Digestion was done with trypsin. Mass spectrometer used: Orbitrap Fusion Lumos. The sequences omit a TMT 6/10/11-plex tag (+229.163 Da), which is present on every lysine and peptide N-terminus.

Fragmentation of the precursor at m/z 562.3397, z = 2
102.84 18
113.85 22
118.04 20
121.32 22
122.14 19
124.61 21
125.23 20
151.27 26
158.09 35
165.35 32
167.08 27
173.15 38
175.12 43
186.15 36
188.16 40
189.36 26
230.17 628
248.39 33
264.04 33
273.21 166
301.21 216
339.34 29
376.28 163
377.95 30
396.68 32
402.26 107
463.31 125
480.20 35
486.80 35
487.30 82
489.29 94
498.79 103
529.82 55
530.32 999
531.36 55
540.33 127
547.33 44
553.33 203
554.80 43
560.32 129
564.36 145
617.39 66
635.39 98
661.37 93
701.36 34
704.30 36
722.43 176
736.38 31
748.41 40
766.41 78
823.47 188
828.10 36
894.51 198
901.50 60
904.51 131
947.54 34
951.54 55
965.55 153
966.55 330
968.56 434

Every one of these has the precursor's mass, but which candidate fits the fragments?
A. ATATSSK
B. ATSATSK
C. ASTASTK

Option B. Matched b and y ions by option: 8 for A, 12 for B and 8 for C.

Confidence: confident
Fragment annotation: 376.28 y1+, 463.31 y2+, 564.36 y3+, 635.39 y4+, 722.43 y5+, 823.47 y6+, 301.21 b1+, 402.26 b2+, 489.29 b3+, 560.32 b4+, 661.37 b5+, 748.41 b6+, 547.33 y3-NH3+, 617.39 y4-H2O+, 273.21 a1+, 553.33 precursor-H2O++, 230.17 whole tag